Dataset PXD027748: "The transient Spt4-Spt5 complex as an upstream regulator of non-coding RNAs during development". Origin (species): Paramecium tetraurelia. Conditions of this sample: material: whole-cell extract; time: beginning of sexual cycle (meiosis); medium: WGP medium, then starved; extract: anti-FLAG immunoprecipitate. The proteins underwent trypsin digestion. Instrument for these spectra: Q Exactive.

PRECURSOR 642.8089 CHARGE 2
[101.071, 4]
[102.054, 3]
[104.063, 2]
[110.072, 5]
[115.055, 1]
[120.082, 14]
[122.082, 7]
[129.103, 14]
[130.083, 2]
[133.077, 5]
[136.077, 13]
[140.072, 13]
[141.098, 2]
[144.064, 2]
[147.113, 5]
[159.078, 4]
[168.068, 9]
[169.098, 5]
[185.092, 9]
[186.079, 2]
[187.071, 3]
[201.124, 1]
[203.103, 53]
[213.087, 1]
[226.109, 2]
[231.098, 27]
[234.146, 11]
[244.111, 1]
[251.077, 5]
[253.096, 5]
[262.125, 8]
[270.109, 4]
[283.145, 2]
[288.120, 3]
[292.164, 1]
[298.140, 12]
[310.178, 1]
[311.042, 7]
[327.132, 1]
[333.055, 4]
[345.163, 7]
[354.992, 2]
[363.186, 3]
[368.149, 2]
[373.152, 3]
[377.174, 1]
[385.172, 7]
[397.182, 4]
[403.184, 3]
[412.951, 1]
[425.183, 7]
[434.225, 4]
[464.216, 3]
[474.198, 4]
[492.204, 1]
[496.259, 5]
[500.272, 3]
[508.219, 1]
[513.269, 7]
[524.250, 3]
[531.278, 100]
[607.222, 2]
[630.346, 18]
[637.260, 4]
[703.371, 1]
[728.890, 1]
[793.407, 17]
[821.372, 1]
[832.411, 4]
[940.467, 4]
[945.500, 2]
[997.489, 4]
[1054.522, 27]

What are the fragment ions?
147.113 -> y1 +K, 234.146 -> y2 +S, 363.186 -> y3 +E, 434.225 -> y4 +A, 531.278 -> y5 +P, 630.346 -> y6 +V, 793.407 -> y7 +Y, 1054.522 -> y10 +GGF, 231.098 -> b2 +TE, 288.120 -> b3 +G, 492.204 -> b5 +GF, 129.103 -> y1-H2O, 513.269 -> y5-H2O, 213.087 -> b2-H2O, 270.109 -> b3-H2O, 327.132 -> b4-H2O, 474.198 -> b5-H2O, 637.260 -> b6-H2O, 203.103 -> a2, 464.216 -> a5, 159.078 -> internal EG-CO, 169.098 -> internal PA, 187.071 -> internal EG, 298.140 -> internal PAE, 385.172 -> internal PAES, 425.183 -> internal GGFY, 102.054 -> immonium E, 120.082 -> immonium F, 136.077 -> immonium Y

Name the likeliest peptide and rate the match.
{"TEGGFYVPAESK": 0.99}

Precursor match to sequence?
The expected m/z is 642.8090, making the error -0.1 ppm.

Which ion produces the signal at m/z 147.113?
The identity of the m/z 147.113 peak is y1: the last residue (K), charge 1+.

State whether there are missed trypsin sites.
None.

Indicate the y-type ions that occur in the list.
y1, y2, y3, y4, y5, y6, y7 and y10.